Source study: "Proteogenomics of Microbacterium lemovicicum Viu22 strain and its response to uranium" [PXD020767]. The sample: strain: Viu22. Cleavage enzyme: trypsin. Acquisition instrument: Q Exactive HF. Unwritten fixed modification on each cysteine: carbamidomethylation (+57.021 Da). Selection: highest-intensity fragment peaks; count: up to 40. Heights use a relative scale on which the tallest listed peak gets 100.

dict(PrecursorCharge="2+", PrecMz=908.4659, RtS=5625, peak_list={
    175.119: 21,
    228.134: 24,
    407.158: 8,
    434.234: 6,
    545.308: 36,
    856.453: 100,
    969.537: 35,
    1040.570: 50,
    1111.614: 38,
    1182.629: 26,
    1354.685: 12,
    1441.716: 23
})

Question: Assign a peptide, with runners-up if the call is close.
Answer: GGIFSGDAAALPVDEQLR (near certain)

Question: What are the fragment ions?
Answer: 175.119 y_1 | 545.308 y_4 | 856.453 y_7 | 969.537 y_8 | 1040.570 y_9 | 1111.614 y_10 | 1182.629 y_11 | 1354.685 y_13 | 1441.716 y_14 | 228.134 b_3 | 407.158 internal FSGD

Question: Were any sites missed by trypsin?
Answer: Count: 0.

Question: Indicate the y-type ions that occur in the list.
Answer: y1, y4, y7, y8, y9, y10, y11, y13 and y14.